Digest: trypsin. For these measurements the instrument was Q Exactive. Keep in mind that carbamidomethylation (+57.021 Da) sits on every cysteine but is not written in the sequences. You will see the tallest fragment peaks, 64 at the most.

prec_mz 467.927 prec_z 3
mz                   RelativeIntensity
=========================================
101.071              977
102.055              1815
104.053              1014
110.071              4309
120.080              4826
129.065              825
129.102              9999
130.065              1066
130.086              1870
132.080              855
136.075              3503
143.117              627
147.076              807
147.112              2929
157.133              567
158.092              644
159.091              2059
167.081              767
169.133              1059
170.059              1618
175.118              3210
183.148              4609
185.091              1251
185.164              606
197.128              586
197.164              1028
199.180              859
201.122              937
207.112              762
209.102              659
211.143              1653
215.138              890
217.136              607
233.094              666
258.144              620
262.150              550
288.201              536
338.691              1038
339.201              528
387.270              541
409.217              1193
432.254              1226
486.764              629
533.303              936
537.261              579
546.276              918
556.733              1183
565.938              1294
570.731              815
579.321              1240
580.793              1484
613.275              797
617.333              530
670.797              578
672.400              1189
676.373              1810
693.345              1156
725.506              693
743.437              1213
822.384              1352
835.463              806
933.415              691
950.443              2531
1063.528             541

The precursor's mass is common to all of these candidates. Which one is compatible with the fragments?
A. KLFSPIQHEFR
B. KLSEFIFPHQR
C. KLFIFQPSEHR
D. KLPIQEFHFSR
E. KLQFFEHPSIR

Answer: D

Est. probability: 0.99
Explained peaks:
175.118	y1
262.150	y2
409.217	y3
546.276	y4
693.345	y5
822.384	y6
950.443	y7
1063.528	y8
580.793	y9++
158.092	y1-NH3
933.415	y7-NH3
339.201	int(PIQ)
101.071	Imm-Q
102.055	Imm-E
110.071	Imm-H
120.080	Imm-F